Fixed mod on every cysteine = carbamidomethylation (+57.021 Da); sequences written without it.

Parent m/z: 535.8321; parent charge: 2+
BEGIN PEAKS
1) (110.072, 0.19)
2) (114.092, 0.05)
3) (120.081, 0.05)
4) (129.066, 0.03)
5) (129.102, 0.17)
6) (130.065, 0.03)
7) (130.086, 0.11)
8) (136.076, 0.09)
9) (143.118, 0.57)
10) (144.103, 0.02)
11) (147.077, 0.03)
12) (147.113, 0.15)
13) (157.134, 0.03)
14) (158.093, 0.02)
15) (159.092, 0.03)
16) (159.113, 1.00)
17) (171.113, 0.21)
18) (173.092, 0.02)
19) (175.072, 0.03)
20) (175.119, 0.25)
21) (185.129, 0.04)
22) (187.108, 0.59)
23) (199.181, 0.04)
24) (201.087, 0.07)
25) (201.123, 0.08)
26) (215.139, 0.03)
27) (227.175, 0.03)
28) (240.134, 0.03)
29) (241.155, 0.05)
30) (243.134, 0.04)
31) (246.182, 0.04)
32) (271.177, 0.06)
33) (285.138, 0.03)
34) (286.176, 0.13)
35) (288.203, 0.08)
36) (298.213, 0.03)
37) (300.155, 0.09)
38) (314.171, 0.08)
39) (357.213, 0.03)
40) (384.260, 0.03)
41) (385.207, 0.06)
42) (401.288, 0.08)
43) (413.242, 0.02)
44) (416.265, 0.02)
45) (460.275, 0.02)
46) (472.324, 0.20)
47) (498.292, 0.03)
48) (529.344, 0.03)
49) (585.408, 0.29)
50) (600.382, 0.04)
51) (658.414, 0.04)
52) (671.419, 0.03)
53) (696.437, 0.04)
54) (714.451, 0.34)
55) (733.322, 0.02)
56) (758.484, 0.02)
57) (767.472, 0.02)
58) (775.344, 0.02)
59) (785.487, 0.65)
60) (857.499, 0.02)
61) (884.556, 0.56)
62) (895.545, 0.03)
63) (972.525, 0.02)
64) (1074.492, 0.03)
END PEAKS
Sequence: SVVAELALLR (99%)
Elemental formula: C48H87N13O14; Precursor mass error: +0.1 ppm; Share of listed intensity explained: 78%; Cleavages seen: 8 of 9; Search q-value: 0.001; Order not fixed by the main ion series: S1-V2
Ions assigned:
BEGIN PEAKS
1) (110.072, 0.19) <?>
2) (114.092, 0.05) <?>
3) (120.081, 0.05) <?>
4) (129.066, 0.03) <?>
5) (129.102, 0.17) <?>
6) (130.065, 0.03) <?>
7) (130.086, 0.11) <?>
8) (136.076, 0.09) <?>
9) (143.118, 0.57) <int VA-CO>
10) (144.103, 0.02) <?>
11) (147.077, 0.03) <?>
12) (147.113, 0.15) <?>
13) (157.134, 0.03) <int LA-CO>
14) (158.093, 0.02) <y1-NH3>
15) (159.092, 0.03) <?>
16) (159.113, 1.00) <a2>
17) (171.113, 0.21) <int VA>
18) (173.092, 0.02) <int AE-CO>
19) (175.072, 0.03) <?>
20) (175.119, 0.25) <y1>
21) (185.129, 0.04) <int LA>
22) (187.108, 0.59) <b2>
23) (199.181, 0.04) <int LL-CO>
24) (201.087, 0.07) <int AE>
25) (201.123, 0.08) <?>
26) (215.139, 0.03) <int EL-CO>
27) (227.175, 0.03) <int LL>
28) (240.134, 0.03) <?>
29) (241.155, 0.05) <?>
30) (243.134, 0.04) <int EL>
31) (246.182, 0.04) <?>
32) (271.177, 0.06) <y2-NH3>
33) (285.138, 0.03) <?>
34) (286.176, 0.13) <b3>
35) (288.203, 0.08) <y2>
36) (298.213, 0.03) <int LAL>
37) (300.155, 0.09) <int VAE>
38) (314.171, 0.08) <int AEL>
39) (357.213, 0.03) <b4>
40) (384.260, 0.03) <y3-NH3>
41) (385.207, 0.06) <int AELA>
42) (401.288, 0.08) <y3>
43) (413.242, 0.02) <int VAEL>
44) (416.265, 0.02) <?>
45) (460.275, 0.02) <?>
46) (472.324, 0.20) <y4>
47) (498.292, 0.03) <?>
48) (529.344, 0.03) <?>
49) (585.408, 0.29) <y5>
50) (600.382, 0.04) <?>
51) (658.414, 0.04) <?>
52) (671.419, 0.03) <?>
53) (696.437, 0.04) <y6-H2O>
54) (714.451, 0.34) <y6>
55) (733.322, 0.02) <?>
56) (758.484, 0.02) <?>
57) (767.472, 0.02) <y7-H2O>
58) (775.344, 0.02) <?>
59) (785.487, 0.65) <y7>
60) (857.499, 0.02) <?>
61) (884.556, 0.56) <y8>
62) (895.545, 0.03) <?>
63) (972.525, 0.02) <?>
64) (1074.492, 0.03) <?>
END PEAKS

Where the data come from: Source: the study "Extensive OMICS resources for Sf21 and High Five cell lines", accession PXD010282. The study covers Spodoptera frugiperda and Trichoplusia ni. Experimental condition: strain: Sf21; material: cells; extract: tryptic peptides, high pH reversed-phase prefractionated; method: MaxQuant Andromeda peak list, HCD FTMS. The protein sample was treated with trypsin for digestion. The software merged each recognised isotope cluster into one peak at charge 1.